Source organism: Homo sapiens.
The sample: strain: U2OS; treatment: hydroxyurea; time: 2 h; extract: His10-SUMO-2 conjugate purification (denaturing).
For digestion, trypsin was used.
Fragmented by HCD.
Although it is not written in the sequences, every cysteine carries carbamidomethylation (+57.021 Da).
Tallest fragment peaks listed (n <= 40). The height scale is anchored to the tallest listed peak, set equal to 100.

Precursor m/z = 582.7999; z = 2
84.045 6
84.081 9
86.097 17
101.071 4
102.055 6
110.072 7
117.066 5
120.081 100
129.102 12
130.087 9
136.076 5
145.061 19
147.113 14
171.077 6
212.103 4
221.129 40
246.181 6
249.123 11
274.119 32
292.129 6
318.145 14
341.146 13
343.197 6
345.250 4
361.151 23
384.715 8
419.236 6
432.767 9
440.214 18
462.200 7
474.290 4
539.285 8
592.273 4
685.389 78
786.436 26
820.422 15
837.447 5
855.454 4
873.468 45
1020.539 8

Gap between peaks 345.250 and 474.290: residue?
The observed gap, 129.040, agrees with the residue mass of glutamate (E), 129.043.

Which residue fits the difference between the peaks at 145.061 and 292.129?
The residue mass of phenylalanine (F) is 147.068, which matches the gap of 147.068.

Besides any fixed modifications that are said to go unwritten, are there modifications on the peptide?
The answer is yes: carbamylation on the N-terminus.

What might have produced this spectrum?
* (+43.01)-TFSTPNEVVK (prob. 99%)

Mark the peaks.
immonium E-H2O 84.045; immonium K-NH3 84.081; immonium E 102.055; a1 117.066; immonium F 120.081; y1-H2O 129.102; y1-NH3 130.087; b1 145.061; y1 147.113; internal PN 212.103; y2 246.181; b2-H2O 274.119; b2 292.129; internal PNE 341.146; y6^2+ 343.197; y3 345.250; b3-H2O 361.151; y7-H2O^2+ 384.715; internal PNEV 440.214; b4-H2O 462.200; y4 474.290; internal PNEVV 539.285; y6 685.389; y7 786.436; y8-H2O 855.454; y8 873.468; y9 1020.539

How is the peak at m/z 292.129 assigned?
For m/z 292.129, the assignment is b2: the first 2 residues (TF), charge 1+.

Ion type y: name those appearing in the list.
y1, y2, y3, y4, y6, y7, y8 and y9.